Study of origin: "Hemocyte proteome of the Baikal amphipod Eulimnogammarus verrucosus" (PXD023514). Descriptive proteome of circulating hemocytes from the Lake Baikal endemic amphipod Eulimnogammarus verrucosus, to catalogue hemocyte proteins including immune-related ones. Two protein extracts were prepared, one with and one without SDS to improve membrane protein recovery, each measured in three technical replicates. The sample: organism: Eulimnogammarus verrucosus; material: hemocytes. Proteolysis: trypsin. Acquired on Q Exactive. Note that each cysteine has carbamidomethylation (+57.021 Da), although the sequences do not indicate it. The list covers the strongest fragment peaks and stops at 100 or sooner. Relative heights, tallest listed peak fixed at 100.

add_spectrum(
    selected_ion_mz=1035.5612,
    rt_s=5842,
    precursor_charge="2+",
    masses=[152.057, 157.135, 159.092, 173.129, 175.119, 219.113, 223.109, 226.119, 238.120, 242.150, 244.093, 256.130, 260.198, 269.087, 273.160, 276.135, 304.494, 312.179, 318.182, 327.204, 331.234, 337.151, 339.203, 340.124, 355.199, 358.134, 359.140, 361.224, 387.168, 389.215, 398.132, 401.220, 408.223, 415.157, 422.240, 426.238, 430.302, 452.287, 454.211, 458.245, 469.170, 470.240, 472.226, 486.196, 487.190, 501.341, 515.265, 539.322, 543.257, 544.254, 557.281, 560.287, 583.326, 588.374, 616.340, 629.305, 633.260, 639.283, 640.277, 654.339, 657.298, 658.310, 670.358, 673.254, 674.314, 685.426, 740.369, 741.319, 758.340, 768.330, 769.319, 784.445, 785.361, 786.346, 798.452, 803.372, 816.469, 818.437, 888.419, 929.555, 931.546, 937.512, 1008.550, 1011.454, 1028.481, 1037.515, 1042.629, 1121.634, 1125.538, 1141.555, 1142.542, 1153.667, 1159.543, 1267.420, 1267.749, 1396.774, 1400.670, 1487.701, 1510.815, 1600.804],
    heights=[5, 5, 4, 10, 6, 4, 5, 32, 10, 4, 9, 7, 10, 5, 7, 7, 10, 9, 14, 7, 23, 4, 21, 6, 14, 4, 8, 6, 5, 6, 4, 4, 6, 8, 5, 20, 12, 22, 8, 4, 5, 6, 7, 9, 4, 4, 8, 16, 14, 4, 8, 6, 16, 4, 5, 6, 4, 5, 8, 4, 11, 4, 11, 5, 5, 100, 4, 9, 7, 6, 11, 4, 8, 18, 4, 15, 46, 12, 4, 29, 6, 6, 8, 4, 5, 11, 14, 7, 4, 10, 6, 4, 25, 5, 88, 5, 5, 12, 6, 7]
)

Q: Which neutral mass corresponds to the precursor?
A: The value is 2069.108 Da, the product of (m/z − 1.00728) and 2.

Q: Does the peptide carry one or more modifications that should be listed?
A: No modification to report.

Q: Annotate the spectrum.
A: 260.198 is y2 +IK, 331.234 is y3 +A, 430.302 is y4 +V, 501.341 is y5 +A, 588.374 is y6 +S, 685.426 is y7 +P, 816.469 is y8 +M, 929.555 is y9 +I, 1042.629 is y10 +I, 1267.749 is y12 +PQ, 1396.774 is y13 +E, 1510.815 is y14 +N, 318.182 is b3 +LGF, 389.215 is b4 +A, 560.287 is b6 +GN, 803.372 is b8 +NE, 1028.481 is b10 +PQ, 1141.555 is b11 +I, 798.452 is y8-H2O, 1153.667 is y11-NH3, 543.257 is b6-NH3, 657.298 is b7-NH3, 785.361 is b8-H2O, 786.346 is b8-NH3, 1011.454 is b10-NH3, 361.224 is a4, 219.113 is internal FA, 226.119 is internal PQ, 238.120 is internal PSA-H2O, 242.150 is internal QI, 244.093 is internal NE, 256.130 is internal PSA, 276.135 is internal GFA, 339.203 is internal PQI, 340.124 is internal NNE-H2O, 355.199 is internal PSAV, 358.134 is internal NNE, 387.168 is internal MPSA, 415.157 is internal GNNE, 426.238 is internal PSAVA, 452.287 is internal PQII, 539.322 is internal PSAVAI, 583.326 is internal PQIIM

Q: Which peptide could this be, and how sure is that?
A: LGFAGNNEPQIIMPSAVAIK
Est. probability: 0.99

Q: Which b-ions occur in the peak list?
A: b3, b4, b6, b8, b10 and b11.